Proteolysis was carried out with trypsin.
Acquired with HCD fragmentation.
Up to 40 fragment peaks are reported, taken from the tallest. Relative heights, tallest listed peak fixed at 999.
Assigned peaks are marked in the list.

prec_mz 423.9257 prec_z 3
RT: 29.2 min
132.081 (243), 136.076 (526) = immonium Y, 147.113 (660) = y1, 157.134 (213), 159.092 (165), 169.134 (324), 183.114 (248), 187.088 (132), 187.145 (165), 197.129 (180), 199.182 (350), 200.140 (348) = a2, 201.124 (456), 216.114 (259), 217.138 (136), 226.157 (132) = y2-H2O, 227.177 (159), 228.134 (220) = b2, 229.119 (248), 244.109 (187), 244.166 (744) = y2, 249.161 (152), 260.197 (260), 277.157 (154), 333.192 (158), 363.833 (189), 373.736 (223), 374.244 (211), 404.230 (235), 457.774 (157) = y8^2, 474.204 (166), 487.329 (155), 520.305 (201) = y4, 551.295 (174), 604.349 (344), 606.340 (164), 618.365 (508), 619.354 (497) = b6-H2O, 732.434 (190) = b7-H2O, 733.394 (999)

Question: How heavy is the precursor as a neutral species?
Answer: 1268.755 Da. Working: subtract the proton mass 1.00728 from the m/z, then multiply by 3.

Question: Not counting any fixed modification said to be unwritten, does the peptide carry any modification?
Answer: Modifications to report: none.

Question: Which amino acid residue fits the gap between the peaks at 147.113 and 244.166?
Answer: Gap: 97.053 | Match: proline (P) | Residue mass: 97.053

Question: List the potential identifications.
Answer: NLKPPSLYLPK
ID confidence: 0.99

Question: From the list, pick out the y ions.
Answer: y1, y2, y4 and y8.

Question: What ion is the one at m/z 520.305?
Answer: At m/z 520.305 the ion is y4, which denotes the last 4 residues (YLPK), charge 1+.